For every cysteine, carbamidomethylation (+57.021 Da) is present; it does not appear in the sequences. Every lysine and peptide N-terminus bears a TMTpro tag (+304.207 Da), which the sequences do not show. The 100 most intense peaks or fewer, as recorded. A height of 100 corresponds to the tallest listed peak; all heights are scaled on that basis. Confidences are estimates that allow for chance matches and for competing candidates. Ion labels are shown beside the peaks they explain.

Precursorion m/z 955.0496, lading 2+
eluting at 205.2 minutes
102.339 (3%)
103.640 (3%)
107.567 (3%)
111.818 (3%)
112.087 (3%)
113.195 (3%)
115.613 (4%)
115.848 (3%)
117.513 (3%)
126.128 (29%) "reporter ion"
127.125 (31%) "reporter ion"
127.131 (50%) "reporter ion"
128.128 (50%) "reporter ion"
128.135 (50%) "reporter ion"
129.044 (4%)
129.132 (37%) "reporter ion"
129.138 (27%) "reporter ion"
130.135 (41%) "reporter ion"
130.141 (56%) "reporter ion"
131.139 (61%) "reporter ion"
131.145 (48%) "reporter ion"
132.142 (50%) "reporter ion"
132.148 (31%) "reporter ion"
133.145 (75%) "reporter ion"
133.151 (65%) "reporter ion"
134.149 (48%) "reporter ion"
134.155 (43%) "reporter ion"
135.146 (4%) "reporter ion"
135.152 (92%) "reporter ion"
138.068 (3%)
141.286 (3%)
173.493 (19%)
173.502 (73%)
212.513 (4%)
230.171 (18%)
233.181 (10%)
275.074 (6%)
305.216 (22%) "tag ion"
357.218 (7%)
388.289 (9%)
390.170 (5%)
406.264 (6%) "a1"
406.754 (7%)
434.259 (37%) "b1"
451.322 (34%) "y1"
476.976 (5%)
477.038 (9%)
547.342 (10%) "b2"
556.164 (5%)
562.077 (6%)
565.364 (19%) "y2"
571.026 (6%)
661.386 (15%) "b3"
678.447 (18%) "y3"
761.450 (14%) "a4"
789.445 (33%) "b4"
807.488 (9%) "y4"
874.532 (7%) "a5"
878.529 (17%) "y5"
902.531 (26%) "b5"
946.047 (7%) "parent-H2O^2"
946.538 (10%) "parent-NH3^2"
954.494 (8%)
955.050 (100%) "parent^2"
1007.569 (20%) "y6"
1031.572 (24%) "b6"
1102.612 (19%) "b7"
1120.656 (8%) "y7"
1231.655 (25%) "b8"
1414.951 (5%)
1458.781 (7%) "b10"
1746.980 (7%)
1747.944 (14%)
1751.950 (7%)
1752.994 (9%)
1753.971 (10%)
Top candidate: ELNQIEAELNK
Confidence: 0.99
Chemical formula: C71[13C]14H143N17[15N]4O27 | Precursor error: +1.7 ppm | Matched intensity: 83% | Cleavages seen: 10 of 10 | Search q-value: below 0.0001 | Source protein: Nucleoporin NUP188 (Nup188, Q6ZQH8) | Taxon: Mus musculus | Neutral mass: 1908.085 Da | Stretches of unproven order: none

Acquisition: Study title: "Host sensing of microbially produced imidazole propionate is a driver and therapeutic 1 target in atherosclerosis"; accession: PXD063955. The sample material stems from Mus musculus. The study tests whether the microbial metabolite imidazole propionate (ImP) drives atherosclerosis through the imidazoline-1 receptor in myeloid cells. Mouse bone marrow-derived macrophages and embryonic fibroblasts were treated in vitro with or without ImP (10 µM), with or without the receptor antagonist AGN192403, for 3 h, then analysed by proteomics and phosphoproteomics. Proteins were proteolysed with trypsin. Acquisition details: instrument Orbitrap Fusion, fragmentation HCD.